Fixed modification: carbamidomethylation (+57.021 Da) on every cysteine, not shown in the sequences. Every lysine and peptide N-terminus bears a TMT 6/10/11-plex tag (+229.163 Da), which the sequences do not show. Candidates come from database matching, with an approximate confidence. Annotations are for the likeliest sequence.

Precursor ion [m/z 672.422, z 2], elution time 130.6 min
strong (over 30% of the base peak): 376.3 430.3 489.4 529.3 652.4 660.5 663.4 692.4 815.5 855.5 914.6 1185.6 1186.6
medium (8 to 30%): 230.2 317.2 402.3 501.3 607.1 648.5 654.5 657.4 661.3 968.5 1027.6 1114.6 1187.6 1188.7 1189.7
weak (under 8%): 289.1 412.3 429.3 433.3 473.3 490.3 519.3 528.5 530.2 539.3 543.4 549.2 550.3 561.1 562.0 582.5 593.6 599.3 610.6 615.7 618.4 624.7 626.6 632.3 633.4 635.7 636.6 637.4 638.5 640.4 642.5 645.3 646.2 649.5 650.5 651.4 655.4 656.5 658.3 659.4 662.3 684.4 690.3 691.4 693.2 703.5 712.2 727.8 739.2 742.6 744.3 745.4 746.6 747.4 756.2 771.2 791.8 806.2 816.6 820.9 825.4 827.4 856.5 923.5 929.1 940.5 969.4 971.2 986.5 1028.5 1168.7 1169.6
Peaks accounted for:
y1 +K 376.3
y2 +L 489.4
y3 +Y 652.4
y4 +Y 815.5
y5 +V 914.6
y6 +L 1027.6
b1 +S 317.2
b2 +L 430.3
b3 +V 529.3
b4 +Y 692.4
b5 +Y 855.5
b6 +L 968.5
b2-H2O 412.3
a1 289.1
a2 402.3
a3 501.3
p-H2O²⁺ 663.4
y2 13C 490.3
b3 13C 530.2
b4 13C 693.2
y4 13C 816.6
b5 13C 856.5
b6 13C 969.4
y6 13C 1028.5
Putative peptide: SLVYYLK
Assignment confidence: near certain
Formula: C60[13C]8H108N10[15N]2O15 | Monoisotopic mass: 1342.8266 Da | Explained intensity: 55% | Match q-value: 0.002 | Protein: DDB1- and CUL4-associated factor 12 (DCAF12, Q5T6F0) | Measured neutral mass: 1342.829 Da

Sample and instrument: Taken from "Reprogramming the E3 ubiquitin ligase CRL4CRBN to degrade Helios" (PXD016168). Source organism: Homo sapiens. The sample: run type: fraction series; strain: Jurkat; material: cells; health: T-cell acute lymphoblastic leukemia cell line; time: 4 hours; tmt channels: vehicle (DMSO) x3, ALV1 1 µM, ALV2 1 µM; fraction: 4. For digestion, trypsin was used. Instrument = Orbitrap Fusion Lumos; fragmentation = CID. Expect fragment mass errors of up to 0.5 m/z.